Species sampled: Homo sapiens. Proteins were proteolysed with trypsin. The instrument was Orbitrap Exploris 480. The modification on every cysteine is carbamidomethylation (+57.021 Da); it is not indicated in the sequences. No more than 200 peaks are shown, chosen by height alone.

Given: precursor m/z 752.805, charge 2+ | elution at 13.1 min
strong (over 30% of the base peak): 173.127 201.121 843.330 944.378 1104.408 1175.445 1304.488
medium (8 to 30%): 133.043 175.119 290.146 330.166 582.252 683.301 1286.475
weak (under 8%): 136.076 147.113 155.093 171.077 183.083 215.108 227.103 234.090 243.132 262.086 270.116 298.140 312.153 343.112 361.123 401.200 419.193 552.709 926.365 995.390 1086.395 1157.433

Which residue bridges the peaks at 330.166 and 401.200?
With a residue mass of 71.037, alanine (A) matches the gap of 71.034.

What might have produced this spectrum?
1. SLEACTCTYEDR (99%)

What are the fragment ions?
a2 = 173.127, y9 = 1175.445, y8 = 1104.408, y7 = 944.378, b2 = 201.121, y10 = 1304.488, y6 = 843.330, y5 = 683.301, b3 = 330.166, y1 = 175.119, y10-H2O = 1286.475, y4 = 582.252, y2 = 290.146, C(cam) immonium = 133.043, y3 = 419.193, b4 = 401.200, Y immonium = 136.076, y8-H2O = 1086.395, y8^2 = 552.709, y9-H2O = 1157.433, y7-H2O = 926.365, int. CT = 262.086, int. LE = 243.132, int. CT-CO = 234.090, b3-H2O = 312.153

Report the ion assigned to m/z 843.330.
m/z 843.330 = y6; the last 6 residues (CTYEDR), charge 1+.